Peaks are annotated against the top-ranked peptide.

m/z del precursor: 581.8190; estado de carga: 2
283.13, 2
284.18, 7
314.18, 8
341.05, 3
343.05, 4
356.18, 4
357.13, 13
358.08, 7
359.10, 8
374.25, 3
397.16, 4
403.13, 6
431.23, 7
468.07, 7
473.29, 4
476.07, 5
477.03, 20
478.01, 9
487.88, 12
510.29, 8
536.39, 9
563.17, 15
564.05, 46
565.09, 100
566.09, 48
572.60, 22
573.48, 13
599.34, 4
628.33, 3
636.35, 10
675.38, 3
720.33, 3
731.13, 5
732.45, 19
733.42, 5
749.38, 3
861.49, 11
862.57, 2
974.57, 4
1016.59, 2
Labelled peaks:
374.25: y3
473.29: y4
675.38: y6
732.45: y7
861.49: y8
974.57: y9
487.88: y9++
431.23: b4
1016.59: b10
356.18: y3-H2O
357.13: y3-NH3
284.18: b3-H2O
403.13: a4
572.60: parent-H2O++
733.42: y7 13C
862.57: y8 13C
Rank 1: TSLEGTTVQVK [firm]
Elemental formula: C49H87N13O19 | Precursor mass error: -0.6 ppm | Explained intensity: 26% | Cleavages seen: 7 of 10 | Source protein: Transcription factor PDR1 (PDR1, P12383) | Protein's organism: Saccharomyces cerevisiae | Order not fixed by the main ion series: T1-S2, Q9-V10

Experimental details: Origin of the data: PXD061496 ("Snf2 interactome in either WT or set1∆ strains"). Taxon: Saccharomyces cerevisiae. The study asks whether the histone H3K4 methyltransferase complex SET1C/COMPASS interacts with and methylates the SWI/SNF remodeler subunit Snf2 in vivo. GFP-tagged Snf2 was affinity-purified with GFP nanobodies from wild-type and set1 deletion yeast strains (three biological replicates each, plus untagged controls), and co-purifying proteins and modifications were identified by LC-MS/MS. Experimental condition: material: Snf2-GFP affinity purification; extract: GFP nanobody pull-down, in-gel trypsin digest. The digestion used trypsin. Instrument = Orbitrap Fusion. Fragments were measured at unit resolution, so match them within 0.5 m/z.